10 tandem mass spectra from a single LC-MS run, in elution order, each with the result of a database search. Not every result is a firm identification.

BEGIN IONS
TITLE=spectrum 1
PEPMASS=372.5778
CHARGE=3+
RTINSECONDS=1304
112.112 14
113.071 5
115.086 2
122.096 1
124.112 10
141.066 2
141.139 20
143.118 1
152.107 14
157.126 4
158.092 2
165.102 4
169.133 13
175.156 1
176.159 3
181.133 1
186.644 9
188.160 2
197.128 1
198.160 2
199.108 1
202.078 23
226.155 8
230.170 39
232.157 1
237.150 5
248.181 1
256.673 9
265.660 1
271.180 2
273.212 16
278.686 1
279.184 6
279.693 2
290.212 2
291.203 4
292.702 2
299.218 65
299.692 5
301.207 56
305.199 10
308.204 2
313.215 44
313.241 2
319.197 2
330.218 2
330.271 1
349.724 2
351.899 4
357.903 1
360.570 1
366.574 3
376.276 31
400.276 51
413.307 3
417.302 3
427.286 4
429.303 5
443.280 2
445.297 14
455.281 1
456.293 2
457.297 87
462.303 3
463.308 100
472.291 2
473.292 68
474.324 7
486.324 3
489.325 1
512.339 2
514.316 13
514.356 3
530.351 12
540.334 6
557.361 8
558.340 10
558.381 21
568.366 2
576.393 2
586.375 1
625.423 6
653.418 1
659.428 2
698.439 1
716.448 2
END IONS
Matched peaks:
376.276,y1
445.297,y2
558.381,y3
279.693,y3(2+)
659.428,y4
330.218,y4(2+)
716.448,y5
301.207,b1
400.276,b2
457.297,b3
558.340,b4
427.286,y2-H2O
271.180,y3-NH3(2+)
698.439,y5-H2O
349.724,y5-H2O(2+)
540.334,b4-H2O
653.418,b5-H2O
273.212,a1
429.303,a3
530.351,a4
366.574,parent-H2O(3+)
230.170,cleaved tag
Peptide: [+229.1629]-AVGTIS[-18.0106]K[+229.1629] (35%) / [+229.1629]-AVGT[-18.0106]ISK[+229.1629] (35%)
Localization is not certain.
Precursor neutral mass: 1114.712 Da

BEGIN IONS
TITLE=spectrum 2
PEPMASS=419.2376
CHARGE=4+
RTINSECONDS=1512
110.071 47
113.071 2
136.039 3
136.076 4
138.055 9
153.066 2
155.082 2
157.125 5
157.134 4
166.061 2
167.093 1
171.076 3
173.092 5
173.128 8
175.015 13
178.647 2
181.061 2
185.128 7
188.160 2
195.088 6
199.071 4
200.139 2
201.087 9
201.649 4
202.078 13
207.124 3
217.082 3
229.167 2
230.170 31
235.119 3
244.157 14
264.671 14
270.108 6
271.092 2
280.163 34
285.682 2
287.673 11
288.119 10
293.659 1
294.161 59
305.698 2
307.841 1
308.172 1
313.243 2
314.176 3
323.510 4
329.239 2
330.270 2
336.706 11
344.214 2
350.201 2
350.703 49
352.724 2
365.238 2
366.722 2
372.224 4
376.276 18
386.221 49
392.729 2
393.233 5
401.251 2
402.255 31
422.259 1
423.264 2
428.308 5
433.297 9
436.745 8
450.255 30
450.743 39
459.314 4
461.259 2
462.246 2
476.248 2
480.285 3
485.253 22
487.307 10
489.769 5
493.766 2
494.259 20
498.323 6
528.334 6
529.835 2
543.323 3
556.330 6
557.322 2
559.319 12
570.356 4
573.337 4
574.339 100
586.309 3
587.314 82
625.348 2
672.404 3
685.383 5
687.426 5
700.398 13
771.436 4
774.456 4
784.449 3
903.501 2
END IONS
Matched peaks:
376.276,y1
459.314,y2
574.339,y3
287.673,y3(2+)
687.426,y4
344.214,y4(2+)
774.456,y5
903.501,y6
393.233,b1
450.255,b2
587.314,b3
294.161,b3(2+)
700.398,b4
350.703,b4(2+)
771.436,b5
386.221,b5(2+)
450.743,b6(2+)
494.259,b7(2+)
556.330,y3-H2O
485.253,b7-H2O(2+)
365.238,a1
422.259,a2
559.319,a3
672.404,a4
157.134,int(LA-CO)
167.093,int(GH-CO)
171.076,int(DT[-18.0106]-CO)
173.092,int(AE-CO)
181.061,int(DT[-18.0106]-H2O)
185.128,int(LA)
195.088,int(GH)
199.071,int(DT[-18.0106])
201.087,int(AE)
217.082,int(ES)
270.108,int(AES-H2O)
288.119,int(AES)
308.172,int(GHL)
110.071,imm. H
136.076,imm. Y
230.170,cleaved tag
Peptide: [+229.1629]-YGHLAESIDT[-18.0106]K[+229.1629] (75%) / [+229.1629]-YGHLAESID[-18.0106]TK[+229.1629] (10%)
Localization is not certain.
Precursor neutral mass: 1672.921 Da

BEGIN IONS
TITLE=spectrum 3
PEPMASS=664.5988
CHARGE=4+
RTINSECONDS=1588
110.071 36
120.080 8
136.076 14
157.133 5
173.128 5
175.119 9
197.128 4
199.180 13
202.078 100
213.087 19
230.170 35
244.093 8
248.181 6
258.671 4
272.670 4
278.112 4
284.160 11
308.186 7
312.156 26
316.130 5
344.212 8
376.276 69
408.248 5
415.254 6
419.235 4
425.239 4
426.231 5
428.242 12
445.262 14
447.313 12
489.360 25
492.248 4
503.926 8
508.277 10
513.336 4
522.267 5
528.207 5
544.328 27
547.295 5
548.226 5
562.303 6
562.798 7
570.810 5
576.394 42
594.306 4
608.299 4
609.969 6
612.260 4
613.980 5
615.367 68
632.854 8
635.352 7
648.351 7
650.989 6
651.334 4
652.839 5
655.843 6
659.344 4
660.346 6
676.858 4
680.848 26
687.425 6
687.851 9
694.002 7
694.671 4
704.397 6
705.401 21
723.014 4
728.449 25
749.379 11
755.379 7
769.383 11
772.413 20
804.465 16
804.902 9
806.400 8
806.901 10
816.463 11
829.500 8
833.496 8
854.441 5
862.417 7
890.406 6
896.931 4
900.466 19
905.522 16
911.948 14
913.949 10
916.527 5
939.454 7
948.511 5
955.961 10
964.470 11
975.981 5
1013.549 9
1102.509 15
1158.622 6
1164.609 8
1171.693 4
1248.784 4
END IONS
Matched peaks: no assignments
Peptide: none found
Precursor neutral mass: 2654.366 Da

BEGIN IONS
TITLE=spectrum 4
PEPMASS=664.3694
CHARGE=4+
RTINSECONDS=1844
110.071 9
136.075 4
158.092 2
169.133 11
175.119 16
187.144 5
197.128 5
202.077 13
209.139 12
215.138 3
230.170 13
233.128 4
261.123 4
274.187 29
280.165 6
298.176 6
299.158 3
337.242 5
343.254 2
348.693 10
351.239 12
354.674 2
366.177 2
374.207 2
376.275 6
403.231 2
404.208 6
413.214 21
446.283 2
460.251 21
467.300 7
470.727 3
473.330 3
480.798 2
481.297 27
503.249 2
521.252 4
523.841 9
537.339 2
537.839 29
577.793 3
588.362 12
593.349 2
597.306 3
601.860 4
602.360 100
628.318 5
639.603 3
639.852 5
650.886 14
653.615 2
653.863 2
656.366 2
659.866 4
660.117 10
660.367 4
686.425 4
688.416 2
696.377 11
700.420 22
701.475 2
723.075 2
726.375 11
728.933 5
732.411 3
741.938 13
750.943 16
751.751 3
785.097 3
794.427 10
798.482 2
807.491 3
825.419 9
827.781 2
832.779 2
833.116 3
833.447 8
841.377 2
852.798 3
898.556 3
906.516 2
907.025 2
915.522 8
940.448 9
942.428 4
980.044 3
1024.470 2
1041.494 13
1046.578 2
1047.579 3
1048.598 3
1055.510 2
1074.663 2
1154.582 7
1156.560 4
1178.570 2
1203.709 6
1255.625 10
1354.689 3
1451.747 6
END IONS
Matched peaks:
175.119,y1
274.187,y2
403.231,y3
280.165,y4(2+)
696.377,y5
348.693,y5(2+)
825.419,y6
413.214,y6(2+)
940.448,y7
470.727,y7(2+)
1041.494,y8
521.252,y8(2+)
1154.582,y9
577.793,y9(2+)
1255.625,y10
628.318,y10(2+)
1354.689,y11
1451.747,y12
726.375,y12(2+)
701.475,b3
351.239,b3(2+)
481.297,b5(2+)
1074.663,b6
537.839,b6(2+)
1203.709,b7
602.360,b7(2+)
650.886,b8(2+)
700.420,b9(2+)
750.943,b10(2+)
807.491,b11(2+)
915.522,b13(2+)
980.044,b14(2+)
794.427,b17(3+)
158.092,y1-NH3
404.208,y6-H2O(2+)
1024.470,y8-NH3
593.349,b7-H2O(2+)
741.938,b10-H2O(2+)
798.482,b11-H2O(2+)
906.516,b13-H2O(2+)
907.025,b13-NH3(2+)
659.866,parent-H2O(4+)
660.117,parent-NH3(4+)
169.133,int(PV-CO)
187.144,int(TL-CO)
197.128,int(PV)
215.138,int(TL)
233.128,int(PY-CO)
261.123,int(PY)
298.176,int(PVT)
374.207,int(PYL)
503.249,int(PYLE)
110.071,imm. H
136.075,imm. Y
230.170,cleaved tag
660.367,parent-NH3(4+) iso1
Peptide: [+229.1629]-GGK[+229.1629]PYLEPVTLTDEHREVR (75%)
Precursor neutral mass: 2653.448 Da

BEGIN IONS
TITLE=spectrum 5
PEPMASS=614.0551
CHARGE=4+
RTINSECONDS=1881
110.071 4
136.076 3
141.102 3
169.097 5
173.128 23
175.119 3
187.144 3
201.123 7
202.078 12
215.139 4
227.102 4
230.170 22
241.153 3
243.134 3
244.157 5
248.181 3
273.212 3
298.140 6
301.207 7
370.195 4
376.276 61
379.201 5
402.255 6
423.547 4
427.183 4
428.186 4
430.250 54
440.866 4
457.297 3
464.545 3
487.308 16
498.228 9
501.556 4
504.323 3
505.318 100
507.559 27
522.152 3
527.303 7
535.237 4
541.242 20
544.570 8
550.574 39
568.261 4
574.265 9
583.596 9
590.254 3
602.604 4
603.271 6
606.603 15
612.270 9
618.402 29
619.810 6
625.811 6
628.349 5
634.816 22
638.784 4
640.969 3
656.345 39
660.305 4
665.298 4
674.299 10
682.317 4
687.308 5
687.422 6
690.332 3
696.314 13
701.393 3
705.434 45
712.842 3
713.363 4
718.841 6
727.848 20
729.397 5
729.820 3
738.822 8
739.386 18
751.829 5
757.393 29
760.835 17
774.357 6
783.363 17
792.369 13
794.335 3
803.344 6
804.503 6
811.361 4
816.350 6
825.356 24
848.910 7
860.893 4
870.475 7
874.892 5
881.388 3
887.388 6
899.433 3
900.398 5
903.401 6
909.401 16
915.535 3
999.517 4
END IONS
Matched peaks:
376.276,y1
505.318,y2
618.402,y3
705.434,y4
804.503,y5
634.816,y9(2+)
727.848,y11(2+)
792.369,y12(2+)
848.910,y13(2+)
899.433,y14(2+)
301.207,b1
430.250,b2
527.303,b3
656.345,b4
757.393,b5
870.475,b6
999.517,b7
487.308,y2-H2O
244.157,y2-H2O(2+)
687.422,y4-H2O
915.535,y6-H2O
625.811,y9-H2O(2+)
690.332,y10-H2O(2+)
718.841,y11-H2O(2+)
783.363,y12-H2O(2+)
739.386,b5-H2O
273.212,a1
402.255,a2
628.349,a4
729.397,a5
141.102,int(PA-CO)
169.097,int(PA)
173.128,int(SI-CO)
187.144,int(TL-CO)
201.123,int(SI)
215.139,int(TL)
227.102,int(EP)
243.134,int(LE)
298.140,int(EPA)
230.170,cleaved tag
Peptide: [+229.1629]-AEPETLEGEPAEEVSIEK[+229.1629] plus a calcium ion in place of two protons (+37.947 Da), site not determined (90%)
Precursor neutral mass: 2452.191 Da

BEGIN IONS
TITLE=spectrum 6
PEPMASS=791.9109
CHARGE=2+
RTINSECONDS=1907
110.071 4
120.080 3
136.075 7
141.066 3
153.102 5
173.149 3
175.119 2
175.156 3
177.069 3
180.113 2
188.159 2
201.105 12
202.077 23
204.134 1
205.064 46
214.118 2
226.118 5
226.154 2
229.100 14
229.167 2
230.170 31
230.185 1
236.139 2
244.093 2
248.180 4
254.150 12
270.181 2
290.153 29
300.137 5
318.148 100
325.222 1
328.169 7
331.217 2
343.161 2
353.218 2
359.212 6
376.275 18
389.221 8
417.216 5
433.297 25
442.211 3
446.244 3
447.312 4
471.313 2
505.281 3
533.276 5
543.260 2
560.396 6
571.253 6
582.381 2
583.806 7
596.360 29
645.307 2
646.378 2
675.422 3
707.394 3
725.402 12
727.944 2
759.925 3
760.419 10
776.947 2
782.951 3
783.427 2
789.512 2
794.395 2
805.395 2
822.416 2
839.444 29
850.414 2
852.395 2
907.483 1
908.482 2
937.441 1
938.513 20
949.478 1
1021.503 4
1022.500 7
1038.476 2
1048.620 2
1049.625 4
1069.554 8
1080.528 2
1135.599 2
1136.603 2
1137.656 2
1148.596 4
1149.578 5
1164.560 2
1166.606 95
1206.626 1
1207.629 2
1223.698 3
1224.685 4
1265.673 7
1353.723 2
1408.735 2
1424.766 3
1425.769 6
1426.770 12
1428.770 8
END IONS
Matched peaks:
376.275,y1
433.297,y2
596.360,y3
725.402,y4
839.444,y5
938.513,y6
1069.554,y7
1166.606,y8
583.806,y8(2+)
1265.673,y9
205.064,b2
318.148,b3
417.216,b4
645.307,b6
707.394,y4-H2O
822.416,y5-NH3
1148.596,y8-H2O
1149.578,y8-NH3
141.066,b2-CH4SO
254.150,b3-CH4SO
300.137,b3-H2O
353.218,b4-CH4SO
177.069,a2
290.153,a3
389.221,a4
201.105,int(PM-CO)
214.118,int(VN)
229.100,int(PM)
244.093,int(NE)
270.181,int(GLV)
328.169,int(VPM)
343.161,int(VNE)
442.211,int(PMVN)
571.253,int(PMVNE)
136.075,imm. Y
230.170,cleaved tag
Peptide: M[+15.9949]GLVPMVNEYGK[+229.1629] (99%)
Modifications: oxidation on M1 and a TMT 6/10/11-plex tag on K12
Elemental formula: C67[13C]4H116N15[15N]O20S2
Calculated mass: 1581.8098 Da
Explained intensity: 73%
Precursor neutral mass: 1581.807 Da

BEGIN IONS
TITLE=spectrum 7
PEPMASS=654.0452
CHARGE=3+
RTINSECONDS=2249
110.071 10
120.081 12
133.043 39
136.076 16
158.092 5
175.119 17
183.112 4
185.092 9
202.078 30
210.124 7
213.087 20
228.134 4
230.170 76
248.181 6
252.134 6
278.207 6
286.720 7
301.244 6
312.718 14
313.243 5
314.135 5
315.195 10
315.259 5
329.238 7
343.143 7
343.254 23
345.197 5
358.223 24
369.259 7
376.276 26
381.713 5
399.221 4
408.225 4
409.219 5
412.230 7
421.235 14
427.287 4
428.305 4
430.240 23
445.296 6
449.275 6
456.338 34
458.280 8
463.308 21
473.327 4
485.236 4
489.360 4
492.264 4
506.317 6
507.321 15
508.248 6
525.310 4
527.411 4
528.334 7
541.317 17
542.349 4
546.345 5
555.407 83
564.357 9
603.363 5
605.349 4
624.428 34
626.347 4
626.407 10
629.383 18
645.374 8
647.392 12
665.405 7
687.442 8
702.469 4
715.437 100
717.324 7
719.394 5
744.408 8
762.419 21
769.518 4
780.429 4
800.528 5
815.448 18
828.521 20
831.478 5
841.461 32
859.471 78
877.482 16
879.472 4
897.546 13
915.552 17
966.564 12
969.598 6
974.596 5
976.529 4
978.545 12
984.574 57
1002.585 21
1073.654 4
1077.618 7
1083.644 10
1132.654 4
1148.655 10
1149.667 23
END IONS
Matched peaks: no assignments
Peptide: no reliable match
Precursor neutral mass: 1959.114 Da

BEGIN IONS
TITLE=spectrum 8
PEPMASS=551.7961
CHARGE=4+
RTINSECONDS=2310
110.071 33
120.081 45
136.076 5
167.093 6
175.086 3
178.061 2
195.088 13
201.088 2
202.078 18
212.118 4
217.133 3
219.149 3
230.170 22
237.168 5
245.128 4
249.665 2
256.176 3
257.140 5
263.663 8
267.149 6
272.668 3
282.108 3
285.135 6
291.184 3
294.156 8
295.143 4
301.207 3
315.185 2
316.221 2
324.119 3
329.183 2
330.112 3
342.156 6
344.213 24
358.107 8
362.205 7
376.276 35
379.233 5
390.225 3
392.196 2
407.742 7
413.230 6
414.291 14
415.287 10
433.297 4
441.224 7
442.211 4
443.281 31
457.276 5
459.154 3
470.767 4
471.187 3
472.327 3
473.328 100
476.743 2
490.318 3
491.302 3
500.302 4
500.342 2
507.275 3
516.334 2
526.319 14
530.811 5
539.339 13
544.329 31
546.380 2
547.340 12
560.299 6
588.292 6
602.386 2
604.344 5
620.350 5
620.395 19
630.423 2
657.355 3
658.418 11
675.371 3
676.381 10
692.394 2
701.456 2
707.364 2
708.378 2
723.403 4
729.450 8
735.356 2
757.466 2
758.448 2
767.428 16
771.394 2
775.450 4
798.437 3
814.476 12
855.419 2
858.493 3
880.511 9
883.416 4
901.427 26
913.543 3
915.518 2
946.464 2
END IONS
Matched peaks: no assignments
Peptide: no confident match
Precursor neutral mass: 2203.155 Da

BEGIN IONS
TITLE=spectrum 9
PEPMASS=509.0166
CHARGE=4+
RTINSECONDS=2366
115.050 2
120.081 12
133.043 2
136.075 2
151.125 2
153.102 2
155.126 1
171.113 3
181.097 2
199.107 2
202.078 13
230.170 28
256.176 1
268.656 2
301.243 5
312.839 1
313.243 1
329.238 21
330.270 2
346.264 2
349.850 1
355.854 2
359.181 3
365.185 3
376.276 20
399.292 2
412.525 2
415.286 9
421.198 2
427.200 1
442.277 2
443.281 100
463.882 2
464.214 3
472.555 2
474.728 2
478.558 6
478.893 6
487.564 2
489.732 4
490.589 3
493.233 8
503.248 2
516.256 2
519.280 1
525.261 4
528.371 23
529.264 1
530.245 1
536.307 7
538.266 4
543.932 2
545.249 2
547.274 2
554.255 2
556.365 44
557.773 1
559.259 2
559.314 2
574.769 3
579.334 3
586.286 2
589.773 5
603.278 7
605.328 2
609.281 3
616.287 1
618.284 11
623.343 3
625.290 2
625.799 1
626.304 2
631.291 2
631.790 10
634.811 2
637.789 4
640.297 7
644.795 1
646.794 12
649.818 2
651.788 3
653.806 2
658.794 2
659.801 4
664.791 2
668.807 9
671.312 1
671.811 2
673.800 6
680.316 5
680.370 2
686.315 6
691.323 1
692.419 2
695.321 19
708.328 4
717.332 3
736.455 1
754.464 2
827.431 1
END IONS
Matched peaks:
376.276,y1
536.307,y2
268.656,y2(2+)
623.343,y3
827.431,y5
554.255,y7(2+)
589.773,y8(2+)
640.297,y9(2+)
329.238,b1
443.281,b2
556.365,b3
754.464,b5
519.280,y2-NH3
605.328,y3-H2O
545.249,y7-H2O(2+)
631.291,y9-H2O(2+)
631.790,y9-NH3(2+)
736.455,b5-H2O
301.243,a1
415.286,a2
528.371,a3
171.113,int(PT-CO)
181.097,int(PT-H2O)
199.107,int(PT)
120.081,imm. F
133.043,imm. C(cam)
230.170,cleaved tag
Peptide: [+229.1629]-VNLPTTAEIFGSC[+57.0215]K[+229.1629] + a calcium ion in place of two protons (+37.947 Da) (site open) (90%)
Precursor neutral mass: 2032.037 Da

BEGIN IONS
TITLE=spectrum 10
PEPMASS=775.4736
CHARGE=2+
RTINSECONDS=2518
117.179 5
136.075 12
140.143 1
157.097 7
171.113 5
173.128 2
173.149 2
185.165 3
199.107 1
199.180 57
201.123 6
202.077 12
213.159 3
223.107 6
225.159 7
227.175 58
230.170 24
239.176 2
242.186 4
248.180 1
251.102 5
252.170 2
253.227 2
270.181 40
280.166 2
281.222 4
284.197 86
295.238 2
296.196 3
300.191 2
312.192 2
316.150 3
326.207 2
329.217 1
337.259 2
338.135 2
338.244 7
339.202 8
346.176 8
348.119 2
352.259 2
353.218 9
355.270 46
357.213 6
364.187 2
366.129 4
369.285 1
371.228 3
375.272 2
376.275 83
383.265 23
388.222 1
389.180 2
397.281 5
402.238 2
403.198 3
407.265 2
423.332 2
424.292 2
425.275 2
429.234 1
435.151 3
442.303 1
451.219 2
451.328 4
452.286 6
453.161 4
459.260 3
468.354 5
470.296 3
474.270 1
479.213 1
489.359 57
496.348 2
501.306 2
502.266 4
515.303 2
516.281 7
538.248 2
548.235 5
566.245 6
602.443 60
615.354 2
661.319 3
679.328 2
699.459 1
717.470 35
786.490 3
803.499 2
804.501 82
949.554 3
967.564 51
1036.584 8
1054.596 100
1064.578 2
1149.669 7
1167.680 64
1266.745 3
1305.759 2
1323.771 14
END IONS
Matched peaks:
376.275,y1
489.359,y2
602.443,y3
717.470,y4
804.501,y5
967.564,y6
1054.596,y7
1167.680,y8
1266.745,y9
1323.771,y10
227.175,b2
284.197,b3
383.265,b4
496.348,b5
699.459,y4-H2O
786.490,y5-H2O
949.554,y6-H2O
1036.584,y7-H2O
1149.669,y8-H2O
1305.759,y10-H2O
199.180,a2
355.270,a4
468.354,a5
157.097,int(GV)
171.113,int(LG)
173.128,int(LS-CO)
185.165,int(VL-CO)
201.123,int(LS)
213.159,int(VL)
223.107,int(SY-CO)
251.102,int(SY)
270.181,int(LGV)
300.191,int(VLS)
316.150,int(SDL)
338.135,int(SYS)
346.176,int(LSY-H2O)
348.119,int(YSD-H2O)
357.213,int(GVLS)
364.187,int(LSY)
366.129,int(YSD)
429.234,int(SDLL)
451.219,int(LSYS)
453.161,int(SYSD)
479.213,int(YSDL)
136.075,imm. Y
230.170,cleaved tag
Peptide: LLGVLSYSDLLK[+229.1629] (99%)
Modifications: a TMT 6/10/11-plex tag on K12
Elemental formula: C70[13C]4H125N14[15N]O20
Calculated mass: 1548.9330 Da
Explained intensity: 85%
Precursor neutral mass: 1548.933 Da

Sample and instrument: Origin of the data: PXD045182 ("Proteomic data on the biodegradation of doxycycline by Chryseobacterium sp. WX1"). The sample comes from Chryseobacterium sp. P567. Sample details: strain: WX1; material: cells; time: 24 h; medium: doxycycline degradation medium. Cleaved with trypsin. Instrument = Orbitrap Exploris 480; fragmentation = HCD.